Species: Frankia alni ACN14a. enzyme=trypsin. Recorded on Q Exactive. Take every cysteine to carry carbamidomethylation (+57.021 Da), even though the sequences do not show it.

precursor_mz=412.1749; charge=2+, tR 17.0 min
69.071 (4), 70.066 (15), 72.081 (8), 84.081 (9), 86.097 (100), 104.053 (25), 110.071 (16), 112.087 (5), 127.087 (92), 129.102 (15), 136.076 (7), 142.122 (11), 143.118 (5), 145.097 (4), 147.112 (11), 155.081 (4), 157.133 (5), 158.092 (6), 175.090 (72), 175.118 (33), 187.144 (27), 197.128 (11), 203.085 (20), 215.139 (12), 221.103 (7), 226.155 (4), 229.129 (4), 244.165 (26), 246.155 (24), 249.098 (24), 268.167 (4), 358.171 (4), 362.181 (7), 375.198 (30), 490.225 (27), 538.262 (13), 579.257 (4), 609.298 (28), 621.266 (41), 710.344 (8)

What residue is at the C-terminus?
Arginine, symbol R.

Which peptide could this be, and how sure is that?
AMMDEAR - secure

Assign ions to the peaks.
{"104.053": "M immonium", "112.087": "R-NH3 immonium", "158.092": "y1-NH3", "175.090": "a2", "175.118": "y1", "203.085": "b2", "229.129": "y2-NH3", "246.155": "y2", "358.171": "y3-NH3", "375.198": "y3", "490.225": "y4", "621.266": "y5"}

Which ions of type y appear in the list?
y1, y2, y3, y4 and y5.

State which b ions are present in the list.
b2.

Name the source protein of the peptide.
Methylenetetrahydrofolate reductase (FRAAL3686, Q0RJI3), residues 140 to 146.